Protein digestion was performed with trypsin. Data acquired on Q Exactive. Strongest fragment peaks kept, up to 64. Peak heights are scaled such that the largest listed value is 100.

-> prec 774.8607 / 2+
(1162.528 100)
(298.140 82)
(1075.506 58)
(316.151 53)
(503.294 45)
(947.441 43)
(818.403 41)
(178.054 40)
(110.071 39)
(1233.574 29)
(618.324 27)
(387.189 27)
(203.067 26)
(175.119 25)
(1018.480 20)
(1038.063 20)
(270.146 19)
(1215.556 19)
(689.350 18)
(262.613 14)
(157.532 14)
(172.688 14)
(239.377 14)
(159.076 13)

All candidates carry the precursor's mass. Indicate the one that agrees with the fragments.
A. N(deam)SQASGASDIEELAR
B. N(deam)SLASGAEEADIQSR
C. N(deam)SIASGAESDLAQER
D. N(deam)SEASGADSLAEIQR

N(deam)SLASGAEEADIQSR, listed as B. A count of matched b and y ions gives 2 for A, 13 for B, 10 for C and 2 for D.

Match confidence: 0.98
Assigned peaks: 1162.528 -> y11; 298.140 -> b3-H2O; 1075.506 -> y10; 316.151 -> b3; 503.294 -> y4; 947.441 -> y8; 818.403 -> y7; 1233.574 -> y12; 618.324 -> y5; 387.189 -> b4; 203.067 -> b2; 175.119 -> y1; 1018.480 -> y9; 1215.556 -> y12-H2O; 689.350 -> y6; 159.076 -> AS internal